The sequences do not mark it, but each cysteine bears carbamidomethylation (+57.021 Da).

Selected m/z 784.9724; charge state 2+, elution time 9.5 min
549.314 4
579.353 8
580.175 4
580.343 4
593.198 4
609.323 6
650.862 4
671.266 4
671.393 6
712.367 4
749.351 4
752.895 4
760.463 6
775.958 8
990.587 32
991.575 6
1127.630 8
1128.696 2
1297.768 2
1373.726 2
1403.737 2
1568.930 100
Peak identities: 1568.930 (precursor); 990.587 (y10); 579.353 (b5); 775.958 (precursor-H2O++); 1127.630 (y11); 671.393 (y13++); 549.314 (b11++)
Top candidate: VKTLHPAVHGGILAR
Match probability: 90%
Modified residues: none
Elemental formula: C71H121N23O17
Monoisotopic mass: 1567.9311 Da
Share of listed intensity explained: 75%
Backbone bonds with an ion: 4 of 14
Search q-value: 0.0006

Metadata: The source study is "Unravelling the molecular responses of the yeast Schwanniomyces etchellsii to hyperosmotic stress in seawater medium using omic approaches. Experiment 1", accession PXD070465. Recorded for this sample: organism: Schwanniomyces etchellsii; strain: CECT 11406; material: yeast cells. Proteins were cut into peptides with trypsin. The data come from TripleTOF 6600+.